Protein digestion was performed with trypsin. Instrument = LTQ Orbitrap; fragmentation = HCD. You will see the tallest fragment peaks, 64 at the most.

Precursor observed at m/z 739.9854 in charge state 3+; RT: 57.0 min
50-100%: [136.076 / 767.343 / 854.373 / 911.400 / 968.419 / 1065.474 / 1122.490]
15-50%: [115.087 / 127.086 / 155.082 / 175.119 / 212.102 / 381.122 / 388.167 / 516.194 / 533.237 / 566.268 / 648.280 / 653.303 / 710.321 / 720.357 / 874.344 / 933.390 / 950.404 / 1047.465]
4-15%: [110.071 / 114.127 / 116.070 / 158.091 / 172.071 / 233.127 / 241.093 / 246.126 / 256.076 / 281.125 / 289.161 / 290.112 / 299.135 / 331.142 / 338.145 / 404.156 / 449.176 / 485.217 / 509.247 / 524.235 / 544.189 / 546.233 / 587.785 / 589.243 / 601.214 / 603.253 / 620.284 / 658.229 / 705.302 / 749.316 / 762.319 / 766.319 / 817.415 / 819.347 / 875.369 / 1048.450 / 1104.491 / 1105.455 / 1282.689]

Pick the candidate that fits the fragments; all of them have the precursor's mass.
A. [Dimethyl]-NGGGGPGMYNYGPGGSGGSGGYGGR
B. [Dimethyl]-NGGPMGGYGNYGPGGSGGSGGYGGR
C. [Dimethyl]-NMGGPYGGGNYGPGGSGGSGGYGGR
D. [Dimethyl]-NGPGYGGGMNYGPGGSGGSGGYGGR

C, which is [Dimethyl]-NMGGPYGGGNYGPGGSGGSGGYGGR. Count the b and y ions that match: 15 for A, 17 for B, 21 for C and 15 for D.

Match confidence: 90%
Peaks accounted for: 175.119 = y(1), 289.161 = y(3), 509.247 = y(5), 566.268 = y(6), 653.303 = y(7), 710.321 = y(8), 767.343 = y(9), 854.373 = y(10), 911.400 = y(11), 968.419 = y(12), 1065.474 = y(13), 533.237 = y(13)²⁺, 1122.490 = y(14), 331.142 = b(3), 388.167 = b(4), 485.217 = b(5), 648.280 = b(6), 705.302 = b(7), 762.319 = b(8), 819.347 = b(9), 933.390 = b(10), 158.091 = y(1)-NH3, 950.404 = y(12)-H2O, 1047.465 = y(13)-H2O, 1048.450 = y(13)-NH3, 524.235 = y(13)-H2O²⁺, 1104.491 = y(14)-H2O, 1105.455 = y(14)-NH3, 115.087 = a(1), 246.126 = a(2), 620.284 = a(6), 127.086 = GP-CO internal, 155.082 = GP internal, 172.071 = GN internal, 212.102 = GGP internal, 299.135 = PGGS internal, 546.233 = PYGGGN internal, 136.076 = Y immonium